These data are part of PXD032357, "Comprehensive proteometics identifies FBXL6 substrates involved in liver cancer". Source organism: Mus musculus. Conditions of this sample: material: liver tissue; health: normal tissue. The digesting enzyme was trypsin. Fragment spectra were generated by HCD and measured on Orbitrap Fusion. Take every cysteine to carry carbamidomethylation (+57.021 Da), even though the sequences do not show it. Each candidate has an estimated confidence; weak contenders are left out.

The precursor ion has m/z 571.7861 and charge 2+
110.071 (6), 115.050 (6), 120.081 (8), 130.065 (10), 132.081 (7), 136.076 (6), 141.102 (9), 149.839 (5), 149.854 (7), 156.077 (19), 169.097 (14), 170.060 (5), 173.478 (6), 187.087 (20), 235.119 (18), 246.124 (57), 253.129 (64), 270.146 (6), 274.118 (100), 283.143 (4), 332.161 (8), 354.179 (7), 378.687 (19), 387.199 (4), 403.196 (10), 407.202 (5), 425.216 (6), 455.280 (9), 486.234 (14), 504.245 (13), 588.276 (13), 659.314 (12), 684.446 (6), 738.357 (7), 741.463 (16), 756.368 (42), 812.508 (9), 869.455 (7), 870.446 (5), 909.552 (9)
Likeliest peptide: SWLPAYATPH (near certain)
Formula: C55H75N13O14 | Calculated monoisotopic mass: 1141.5556 Da | Precursor mass error: +1.8 ppm | Intensity explained: 75% | Protein: Long-chain fatty acid transport protein 5 (Slc27a5, Q4LDG0) | Neutral mass: 1141.558 Da | Stretches of unproven order: S1-W2
Peak identities: y1 (156.08), y2 (253.13), y3 (354.18), y4 (425.22), y5 (588.28), y6 (659.31), y7 (756.37), y7^2 (378.69), y8 (869.46), b2 (274.12), b3 (387.20), y2-18 (235.12), y4-18 (407.20), y7-18 (738.36), a2 (246.12), int(PA-28) (141.10), int(PA) (169.10), int(ATP) (270.15), int(PAY) (332.16), int(PAYA) (403.20), int(PAYAT) (504.25), H immonium (110.07), Y immonium (136.08)